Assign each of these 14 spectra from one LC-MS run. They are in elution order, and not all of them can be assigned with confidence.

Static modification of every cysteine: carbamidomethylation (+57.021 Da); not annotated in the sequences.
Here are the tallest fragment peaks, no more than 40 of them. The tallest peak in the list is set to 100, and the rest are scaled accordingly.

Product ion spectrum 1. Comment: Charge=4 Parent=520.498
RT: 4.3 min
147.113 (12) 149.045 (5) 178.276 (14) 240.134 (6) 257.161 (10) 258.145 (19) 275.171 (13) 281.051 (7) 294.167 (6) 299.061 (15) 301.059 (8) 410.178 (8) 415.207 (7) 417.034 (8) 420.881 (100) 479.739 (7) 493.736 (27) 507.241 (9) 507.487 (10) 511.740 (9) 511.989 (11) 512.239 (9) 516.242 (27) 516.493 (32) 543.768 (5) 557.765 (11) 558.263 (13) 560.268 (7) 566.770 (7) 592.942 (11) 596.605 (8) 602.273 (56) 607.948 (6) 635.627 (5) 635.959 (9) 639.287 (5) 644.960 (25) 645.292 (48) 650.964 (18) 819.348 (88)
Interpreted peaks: [(147.113, "y1+"), (275.171, "y2+"), (420.881, "y11+++"), (507.241, "y14+++"), (294.167, "b2+"), (560.268, "b4+"), (819.348, "b7+"), (410.178, "b7++"), (602.273, "b16+++"), (644.960, "b17+++"), (257.161, "y2-H2O+"), (258.145, "y2-NH3+"), (516.242, "precursor-NH3++++"), (516.493, "precursor-NH3++++ M+1"), (645.292, "b17+++ M+1")]
Putative peptide: HRHESGDSRERPSSGEQK (0.90)
Modified residues: none
Formula: C81H131N33O32
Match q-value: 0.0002
Order not shown by the fragments: H1-R2, H3-E4, S5-D7, S8-E16

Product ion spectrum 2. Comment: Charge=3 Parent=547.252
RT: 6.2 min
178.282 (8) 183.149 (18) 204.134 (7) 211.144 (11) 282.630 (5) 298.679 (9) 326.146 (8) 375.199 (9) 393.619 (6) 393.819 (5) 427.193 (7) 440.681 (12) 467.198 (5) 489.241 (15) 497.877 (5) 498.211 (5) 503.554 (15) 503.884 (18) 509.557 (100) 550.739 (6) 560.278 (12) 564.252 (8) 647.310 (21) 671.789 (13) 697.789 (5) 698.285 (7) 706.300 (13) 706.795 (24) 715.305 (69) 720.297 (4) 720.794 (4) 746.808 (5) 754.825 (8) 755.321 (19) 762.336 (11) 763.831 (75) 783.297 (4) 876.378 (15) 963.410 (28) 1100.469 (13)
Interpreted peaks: [(204.134, "y2+"), (375.199, "y4+"), (489.241, "y5+"), (560.278, "y6+"), (647.310, "y7+"), (762.336, "y8+"), (876.378, "y9+"), (963.410, "y10+"), (1100.469, "y11+"), (550.739, "y11++"), (671.789, "y13++"), (715.305, "y14++"), (763.831, "y15++"), (509.557, "y15+++"), (211.144, "b2+"), (706.300, "y14-H2O++"), (706.795, "y14-NH3++"), (754.825, "y15-H2O++"), (755.321, "y15-NH3++"), (183.149, "a2+"), (427.193, "PSNQ internal"), (467.198, "SNQH internal"), (564.252, "PSNQH internal")]
Putative peptide: LPSNQHSNDSANGNGK (0.99)
Modified residues: none
Formula: C64H102N24O27
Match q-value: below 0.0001
Order not shown by the fragments: N4-Q5, G13-N14, G15-K16

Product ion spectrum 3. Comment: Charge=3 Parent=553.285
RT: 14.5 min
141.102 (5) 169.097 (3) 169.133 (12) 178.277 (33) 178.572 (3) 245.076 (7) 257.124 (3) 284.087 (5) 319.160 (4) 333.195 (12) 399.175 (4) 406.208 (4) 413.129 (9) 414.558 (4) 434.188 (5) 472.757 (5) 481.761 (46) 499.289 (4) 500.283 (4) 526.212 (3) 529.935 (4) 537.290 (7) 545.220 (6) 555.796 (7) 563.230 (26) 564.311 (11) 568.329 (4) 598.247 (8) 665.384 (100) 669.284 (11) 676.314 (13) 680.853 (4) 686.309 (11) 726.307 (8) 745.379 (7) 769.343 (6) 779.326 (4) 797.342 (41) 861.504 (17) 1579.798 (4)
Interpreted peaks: [(568.329, "y5+"), (665.384, "y6+"), (333.195, "y6++"), (861.504, "y8+"), (680.853, "y14++"), (745.379, "y15++"), (169.097, "b2+"), (598.247, "b7+"), (669.284, "b8+"), (797.342, "b9+"), (779.326, "b9-H2O+"), (141.102, "a2+"), (769.343, "a9+"), (257.124, "GAQ internal")]
Putative peptide: APEGGEGAQPVPGHARK (0.90)
Modified residues: none
Formula: C70H112N24O23
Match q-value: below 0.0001
Order not shown by the fragments: A1-P2, G4-G7, P10-V11, G13-K17

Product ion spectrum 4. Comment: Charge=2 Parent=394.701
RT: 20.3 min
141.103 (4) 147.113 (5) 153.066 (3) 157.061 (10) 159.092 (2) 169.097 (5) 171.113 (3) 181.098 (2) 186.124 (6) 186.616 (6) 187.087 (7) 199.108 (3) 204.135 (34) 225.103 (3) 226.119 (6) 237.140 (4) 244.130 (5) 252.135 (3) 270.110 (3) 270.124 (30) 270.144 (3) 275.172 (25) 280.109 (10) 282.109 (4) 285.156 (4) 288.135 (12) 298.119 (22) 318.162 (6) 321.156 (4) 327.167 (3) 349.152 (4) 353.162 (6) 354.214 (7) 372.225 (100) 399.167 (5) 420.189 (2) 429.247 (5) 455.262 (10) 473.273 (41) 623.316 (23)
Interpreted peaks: [(147.113, "y1+"), (204.135, "y2+"), (275.172, "y3+"), (372.225, "y4+"), (186.616, "y4++"), (473.273, "y5+"), (237.140, "y5++"), (186.124, "y2-H2O+"), (354.214, "y4-H2O+"), (455.262, "y5-H2O+"), (298.119, "b2-H2O+"), (399.167, "b3-H2O+"), (288.135, "a2+"), (141.103, "PA-CO internal"), (169.097, "PA internal"), (171.113, "TP-CO internal"), (181.098, "TP-H2O internal"), (199.108, "TP internal"), (226.119, "PAG internal"), (252.135, "TPA-H2O internal"), (270.144, "TPA internal"), (327.167, "TPAG internal"), (159.092, "immonium W")]
Putative peptide: EWTPAGK (0.99)
Modified residues: none
Formula: C36H53N9O11
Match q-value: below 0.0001
Order not shown by the fragments: E1-W2

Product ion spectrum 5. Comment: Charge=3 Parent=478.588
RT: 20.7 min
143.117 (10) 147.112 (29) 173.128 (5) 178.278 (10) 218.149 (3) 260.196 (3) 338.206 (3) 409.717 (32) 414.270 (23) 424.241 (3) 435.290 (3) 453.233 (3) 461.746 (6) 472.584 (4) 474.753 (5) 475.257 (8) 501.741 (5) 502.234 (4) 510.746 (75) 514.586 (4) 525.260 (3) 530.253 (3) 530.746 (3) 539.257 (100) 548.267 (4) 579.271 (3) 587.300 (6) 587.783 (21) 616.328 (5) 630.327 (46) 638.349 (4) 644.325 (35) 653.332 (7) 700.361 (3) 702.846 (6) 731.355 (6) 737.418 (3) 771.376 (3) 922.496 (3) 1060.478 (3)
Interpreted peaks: [(147.112, "y1+"), (260.196, "y2+"), (414.270, "y4+"), (616.328, "y6+"), (731.355, "y7+"), (409.717, "b6++"), (453.233, "b7++"), (510.746, "b8++"), (539.257, "b9++"), (587.783, "b10++"), (644.325, "b11++"), (630.327, "y11-H2O++"), (424.241, "b3-NH3+"), (587.300, "b4-NH3+"), (501.741, "b8-H2O++"), (502.234, "b8-NH3++"), (1060.478, "b9-NH3+"), (530.253, "b9-H2O++"), (530.746, "b9-NH3++"), (579.271, "b10-NH3++"), (472.584, "precursor-H2O+++")]
Putative peptide: RRQYVDSDGPLK (0.99)
Modified residues: none
Formula: C61H100N20O20
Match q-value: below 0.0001
Order not shown by the fragments: R1-V5

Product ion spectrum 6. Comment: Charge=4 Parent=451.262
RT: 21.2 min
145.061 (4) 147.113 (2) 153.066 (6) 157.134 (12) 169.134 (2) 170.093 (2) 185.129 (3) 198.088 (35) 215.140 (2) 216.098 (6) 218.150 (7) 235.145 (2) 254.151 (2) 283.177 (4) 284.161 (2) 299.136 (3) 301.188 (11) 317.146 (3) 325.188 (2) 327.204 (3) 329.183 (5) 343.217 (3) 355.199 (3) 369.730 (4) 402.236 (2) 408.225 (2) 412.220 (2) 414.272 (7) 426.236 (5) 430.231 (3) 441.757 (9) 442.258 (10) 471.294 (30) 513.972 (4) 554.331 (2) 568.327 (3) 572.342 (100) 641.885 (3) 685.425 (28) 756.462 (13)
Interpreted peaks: [(147.113, "y1+"), (218.150, "y5+++"), (641.885, "y10++"), (513.972, "y13+++"), (568.327, "y14+++"), (235.145, "a2+")]
Putative peptide: VYGTVLSRHHHLVRK (0.90)
Modified residues: none
Formula: C81H132N28O19
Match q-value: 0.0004
Order not shown by the fragments: G3-V5, L6-H10, H11-R14
Probably co-isolated: GSAITGPVAK [z=2] - b2+ 145.061, b3+ 216.098, b4+ 329.183, y4+ 414.272, b5+ 430.231, y5+ 471.294, y6+ 572.342, y7+ 685.425, y8+ 756.462

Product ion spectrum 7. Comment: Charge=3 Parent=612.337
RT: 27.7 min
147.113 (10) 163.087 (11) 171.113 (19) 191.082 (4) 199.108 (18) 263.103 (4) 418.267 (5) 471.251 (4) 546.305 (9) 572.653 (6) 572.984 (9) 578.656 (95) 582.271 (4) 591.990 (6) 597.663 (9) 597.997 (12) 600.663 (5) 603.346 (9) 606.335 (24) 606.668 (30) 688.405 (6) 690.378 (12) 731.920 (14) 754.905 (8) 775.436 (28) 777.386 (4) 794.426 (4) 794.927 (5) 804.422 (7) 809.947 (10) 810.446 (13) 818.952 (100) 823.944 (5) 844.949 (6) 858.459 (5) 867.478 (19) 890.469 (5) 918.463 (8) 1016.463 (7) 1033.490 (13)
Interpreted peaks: [(147.113, "y1+"), (688.405, "y12++"), (731.920, "y13++"), (775.436, "y14++"), (818.952, "y15++"), (546.305, "y15+++"), (867.478, "y16++"), (578.656, "y16+++"), (199.108, "b2+"), (794.426, "b15++"), (844.949, "b16++"), (809.947, "y15-H2O++"), (810.446, "y15-NH3++"), (171.113, "a2+"), (606.335, "precursor-H2O+++"), (606.668, "precursor-H2O+++ M+1"), (794.927, "b15++ M+1")]
Putative peptide: TPSSSSLSQRVRSTLTK (0.90)
Modified residues: none
Formula: C75H135N25O28
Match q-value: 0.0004
Order not shown by the fragments: S6-L15

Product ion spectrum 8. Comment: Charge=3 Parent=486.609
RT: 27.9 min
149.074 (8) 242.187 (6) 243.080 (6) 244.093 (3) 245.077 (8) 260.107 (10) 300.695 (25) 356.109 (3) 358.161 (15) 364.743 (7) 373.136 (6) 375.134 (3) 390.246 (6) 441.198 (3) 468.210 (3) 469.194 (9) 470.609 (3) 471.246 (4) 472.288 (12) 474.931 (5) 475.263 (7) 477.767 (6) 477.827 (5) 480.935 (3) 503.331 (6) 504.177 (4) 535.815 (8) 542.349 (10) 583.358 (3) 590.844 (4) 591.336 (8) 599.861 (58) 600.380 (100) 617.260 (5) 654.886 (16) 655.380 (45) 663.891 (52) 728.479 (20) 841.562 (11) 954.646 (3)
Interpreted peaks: [(390.246, "y3+"), (503.331, "y4+"), (600.380, "y5+"), (300.695, "y5++"), (728.479, "y6+"), (364.743, "y6++"), (841.562, "y7+"), (954.646, "y8+"), (477.827, "y8++"), (542.349, "y9++"), (599.861, "y10++"), (663.891, "y11++"), (260.107, "b2+"), (375.134, "b3+"), (504.177, "b4+"), (617.260, "b5+"), (583.358, "y5-NH3+"), (654.886, "y11-H2O++"), (655.380, "y11-NH3++"), (243.080, "b2-NH3+"), (480.935, "precursor-NH3+++"), (242.187, "LK internal"), (244.093, "QD internal"), (245.077, "DE internal"), (358.161, "DEL internal"), (373.136, "QDE internal"), (471.246, "DELL internal")]
Putative peptide: MQDELLKPISRK (0.99)
Modified residues: none
Formula: C63H112N18O19S
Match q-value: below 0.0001
Order not shown by the fragments: S10-K12

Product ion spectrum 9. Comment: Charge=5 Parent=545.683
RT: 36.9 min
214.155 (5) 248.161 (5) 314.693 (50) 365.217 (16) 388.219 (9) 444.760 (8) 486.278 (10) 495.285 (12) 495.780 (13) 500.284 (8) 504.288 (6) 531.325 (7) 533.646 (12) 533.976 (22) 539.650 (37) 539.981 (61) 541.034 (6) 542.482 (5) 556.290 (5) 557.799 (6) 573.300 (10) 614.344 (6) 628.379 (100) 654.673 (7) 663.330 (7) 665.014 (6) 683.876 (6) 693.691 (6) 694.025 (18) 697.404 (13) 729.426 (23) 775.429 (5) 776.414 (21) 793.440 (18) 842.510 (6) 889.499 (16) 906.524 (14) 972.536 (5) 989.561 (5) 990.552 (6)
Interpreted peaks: [(683.876, "y11++"), (654.673, "y16+++"), (775.429, "y13-NH3++")]
Putative peptide: HEVHFLHEESILERVQQHIESK (0.60) or something else (0.40)

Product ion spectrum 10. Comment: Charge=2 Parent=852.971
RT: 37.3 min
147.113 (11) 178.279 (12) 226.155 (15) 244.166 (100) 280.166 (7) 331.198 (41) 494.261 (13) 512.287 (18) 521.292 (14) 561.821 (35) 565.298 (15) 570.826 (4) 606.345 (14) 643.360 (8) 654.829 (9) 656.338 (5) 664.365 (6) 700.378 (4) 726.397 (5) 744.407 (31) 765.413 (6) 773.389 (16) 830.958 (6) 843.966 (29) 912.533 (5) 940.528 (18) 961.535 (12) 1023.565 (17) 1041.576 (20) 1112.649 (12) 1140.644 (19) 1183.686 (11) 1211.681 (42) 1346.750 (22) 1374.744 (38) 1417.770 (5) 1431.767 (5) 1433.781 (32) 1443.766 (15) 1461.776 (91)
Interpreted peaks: [(147.113, "y1+"), (244.166, "y2+"), (331.198, "y3+"), (494.261, "y4+"), (565.298, "y5+"), (664.365, "y6+"), (765.413, "y7+"), (961.535, "y9+"), (643.360, "b5+"), (744.407, "b6+"), (940.528, "b8+"), (1041.576, "b9+"), (521.292, "b9++"), (1140.644, "b10+"), (570.826, "b10++"), (1211.681, "b11+"), (606.345, "b11++"), (1374.744, "b12+"), (1461.776, "b13+"), (226.155, "y2-H2O+"), (726.397, "b6-H2O+"), (1023.565, "b9-H2O+"), (512.287, "b9-H2O++"), (561.821, "b10-H2O++"), (1443.766, "b13-H2O+"), (912.533, "a8+"), (1112.649, "a10+"), (1183.686, "a11+"), (1346.750, "a12+"), (1433.781, "a13+"), (843.966, "precursor-H2O++")]
Putative peptide: REIMLTPVTVAYSPK (0.99)
Modified residues: none
Formula: C77H129N19O22S
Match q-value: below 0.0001
Order not shown by the fragments: R1-L5, P7-V8

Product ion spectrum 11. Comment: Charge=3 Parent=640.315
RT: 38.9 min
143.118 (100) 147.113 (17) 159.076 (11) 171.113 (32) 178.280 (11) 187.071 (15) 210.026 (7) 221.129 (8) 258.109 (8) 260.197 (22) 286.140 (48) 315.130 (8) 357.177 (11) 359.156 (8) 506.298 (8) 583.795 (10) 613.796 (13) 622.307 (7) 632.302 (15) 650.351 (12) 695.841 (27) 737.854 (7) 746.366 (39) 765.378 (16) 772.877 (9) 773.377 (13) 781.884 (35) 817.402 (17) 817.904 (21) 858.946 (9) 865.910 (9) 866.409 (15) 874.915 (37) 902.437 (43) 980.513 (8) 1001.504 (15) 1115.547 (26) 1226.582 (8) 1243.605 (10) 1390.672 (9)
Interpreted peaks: [(147.113, "y1+"), (260.197, "y2+"), (650.351, "y5+"), (765.378, "y6+"), (902.437, "y7+"), (1001.504, "y8+"), (1115.547, "y9+"), (1243.605, "y10+"), (622.307, "y10++"), (1390.672, "y11+"), (695.841, "y11++"), (746.366, "y12++"), (781.884, "y13++"), (817.402, "y14++"), (874.915, "y15++"), (171.113, "b2+"), (286.140, "b3+"), (357.177, "b4+"), (1226.582, "y10-NH3+"), (613.796, "y10-NH3++"), (737.854, "y12-NH3++"), (772.877, "y13-H2O++"), (773.377, "y13-NH3++"), (865.910, "y15-H2O++"), (866.409, "y15-NH3++"), (143.118, "a2+"), (159.076, "DA-CO internal"), (187.071, "DA internal"), (258.109, "DAA internal"), (359.156, "DAAT internal"), (817.904, "y14++ M+1")]
Putative peptide: GLDAATFQNVHDFNELK (0.99)
Modified residues: none
Formula: C85H127N23O28
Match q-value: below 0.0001
Order not shown by the fragments: G1-L2, F13-E15

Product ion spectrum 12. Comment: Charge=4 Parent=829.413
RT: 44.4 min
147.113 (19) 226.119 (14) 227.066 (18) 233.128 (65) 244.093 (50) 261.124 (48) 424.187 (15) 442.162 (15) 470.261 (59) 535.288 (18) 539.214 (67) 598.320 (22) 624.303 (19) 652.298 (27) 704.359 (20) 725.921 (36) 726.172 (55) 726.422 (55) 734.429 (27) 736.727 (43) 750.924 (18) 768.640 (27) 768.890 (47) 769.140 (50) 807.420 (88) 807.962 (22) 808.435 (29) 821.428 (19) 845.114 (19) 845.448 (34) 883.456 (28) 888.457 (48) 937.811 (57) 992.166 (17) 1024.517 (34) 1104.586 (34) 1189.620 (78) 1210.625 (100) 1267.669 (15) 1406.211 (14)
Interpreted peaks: [(147.113, "y1+"), (598.320, "y10++"), (704.359, "y12++"), (1104.586, "y19++"), (736.727, "y19+++"), (1210.625, "y21++"), (807.420, "y21+++"), (845.114, "y22+++"), (883.456, "y23+++"), (1406.211, "y24++"), (937.811, "y24+++"), (992.166, "y25+++"), (1024.517, "y26+++"), (768.640, "y26++++"), (244.093, "b2+"), (227.066, "b2-NH3+"), (424.187, "PYY internal"), (442.162, "YYD internal"), (539.214, "PYYD internal"), (652.298, "PYYDI internal"), (768.890, "y26++++ M+1"), (769.140, "y26++++ M+2"), (845.448, "y22+++ M+1")]
Putative peptide: DQPYYDIPDAPYRITVPDTYEARESIVK (0.90)
Modified residues: none
Formula: C150H224N36O49
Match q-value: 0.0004
Order not shown by the fragments: D1-Q2, P8-D9, A10-V16, P17-D18, T19-V27

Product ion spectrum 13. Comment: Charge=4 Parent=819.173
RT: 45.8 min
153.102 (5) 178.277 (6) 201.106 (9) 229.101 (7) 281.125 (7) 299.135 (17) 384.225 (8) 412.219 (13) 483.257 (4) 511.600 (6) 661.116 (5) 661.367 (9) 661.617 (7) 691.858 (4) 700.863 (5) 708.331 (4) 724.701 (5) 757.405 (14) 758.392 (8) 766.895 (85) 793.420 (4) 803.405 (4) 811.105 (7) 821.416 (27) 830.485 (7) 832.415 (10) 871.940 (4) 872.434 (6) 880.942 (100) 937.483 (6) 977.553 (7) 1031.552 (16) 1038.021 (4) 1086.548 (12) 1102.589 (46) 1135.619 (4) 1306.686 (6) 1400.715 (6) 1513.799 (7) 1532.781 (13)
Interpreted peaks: [(830.485, "y7+"), (977.553, "y8+"), (1135.619, "y10+"), (1306.686, "y12+"), (1532.781, "y14+"), (766.895, "y14++"), (511.600, "y14+++"), (832.415, "y15++"), (880.942, "y16++"), (937.483, "y17++"), (1038.021, "y19++"), (1086.548, "y20++"), (724.701, "y20+++"), (708.331, "b7+"), (821.416, "b8+"), (1031.552, "b10+"), (1102.589, "b11+"), (1400.715, "b14+"), (700.863, "b14++"), (1513.799, "b15+"), (757.405, "b15++"), (871.940, "y16-H2O++"), (872.434, "y16-NH3++"), (803.405, "b8-H2O+"), (691.858, "b14-H2O++"), (793.420, "a8+"), (201.106, "PM-CO internal"), (229.101, "PM internal"), (281.125, "PSN-H2O internal"), (299.135, "PSN internal"), (412.219, "PSNL internal")]
Putative peptide: TGSPLDHLPIAPSNLPMPEGNSAFTQQVRAK (0.90)
Modified residues: none
Formula: C143H229N41O45S
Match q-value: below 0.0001
Order not shown by the fragments: T1-H7, P9-I10, S13-N14, P18-E19, G20-N21, S22-A23, T25-K31

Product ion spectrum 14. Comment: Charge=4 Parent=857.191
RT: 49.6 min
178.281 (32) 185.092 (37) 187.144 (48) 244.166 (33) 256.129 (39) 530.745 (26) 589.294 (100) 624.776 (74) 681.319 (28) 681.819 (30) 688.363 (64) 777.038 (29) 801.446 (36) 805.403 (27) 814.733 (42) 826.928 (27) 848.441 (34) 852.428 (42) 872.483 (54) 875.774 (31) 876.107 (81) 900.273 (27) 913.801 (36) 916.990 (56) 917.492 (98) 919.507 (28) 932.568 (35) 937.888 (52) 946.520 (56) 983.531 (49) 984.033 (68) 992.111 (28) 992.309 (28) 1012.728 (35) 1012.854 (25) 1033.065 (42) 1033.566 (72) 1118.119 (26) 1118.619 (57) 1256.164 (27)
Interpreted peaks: [(244.166, "y2+"), (589.294, "y7+"), (688.363, "y8+"), (801.446, "y9+"), (872.483, "y10+"), (983.531, "y19++"), (1033.065, "y20++"), (1118.119, "y22++"), (530.745, "b10++"), (624.776, "b12++"), (681.319, "b13++"), (875.774, "b24+++"), (681.819, "b13++ M+1"), (876.107, "b24+++ M+1"), (984.033, "y19++ M+1"), (1033.566, "y20++ M+1"), (1118.619, "y22++ M+1")]
Putative peptide: GHLDHEQVGSMGLVEMLHRSNLLALVGGGSSPK (0.90)
Modified residues: none
Formula: C146H241N45O46S2
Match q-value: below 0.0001
Order not shown by the fragments: G1-S10, E15-L23, G27-S31, P32-K33

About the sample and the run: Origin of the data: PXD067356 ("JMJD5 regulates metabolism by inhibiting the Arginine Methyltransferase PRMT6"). Species listed for the study: Homo sapiens and Mus musculus. For digestion, trypsin was used. Acquisition: HCD on Orbitrap Fusion Lumos.